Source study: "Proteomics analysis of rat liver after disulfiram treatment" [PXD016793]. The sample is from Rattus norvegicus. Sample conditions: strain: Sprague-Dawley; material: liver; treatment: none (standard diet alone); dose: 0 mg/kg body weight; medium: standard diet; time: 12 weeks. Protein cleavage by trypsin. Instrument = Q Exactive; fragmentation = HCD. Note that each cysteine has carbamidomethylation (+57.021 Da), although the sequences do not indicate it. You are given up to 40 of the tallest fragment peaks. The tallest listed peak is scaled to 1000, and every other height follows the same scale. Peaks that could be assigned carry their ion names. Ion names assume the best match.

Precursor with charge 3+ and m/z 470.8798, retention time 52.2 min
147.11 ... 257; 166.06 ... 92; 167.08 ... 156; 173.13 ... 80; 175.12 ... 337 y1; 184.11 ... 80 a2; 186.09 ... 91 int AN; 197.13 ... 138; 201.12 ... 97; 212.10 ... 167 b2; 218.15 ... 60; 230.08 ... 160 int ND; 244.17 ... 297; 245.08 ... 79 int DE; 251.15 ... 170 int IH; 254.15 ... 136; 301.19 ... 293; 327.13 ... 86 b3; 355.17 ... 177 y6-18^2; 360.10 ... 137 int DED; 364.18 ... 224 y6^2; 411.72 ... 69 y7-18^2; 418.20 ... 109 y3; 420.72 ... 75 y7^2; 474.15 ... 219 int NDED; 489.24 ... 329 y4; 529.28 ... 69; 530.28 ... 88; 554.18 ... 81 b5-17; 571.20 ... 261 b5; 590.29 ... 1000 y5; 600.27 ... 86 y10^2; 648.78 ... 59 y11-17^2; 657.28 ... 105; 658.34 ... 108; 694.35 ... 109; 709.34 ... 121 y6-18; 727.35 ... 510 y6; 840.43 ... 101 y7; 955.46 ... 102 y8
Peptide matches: {"PNDEDIHTANER": 0.99}
PTMs: none
Chemical formula: C56H87N19O24
Calculated mass: 1409.6171 Da
Precursor error: +0.3 ppm
Explained intensity: 70%
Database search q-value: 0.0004
Organism: Rattus norvegicus
Neutral mass: 1409.618 Da
Specificity: one end was not made by the enzyme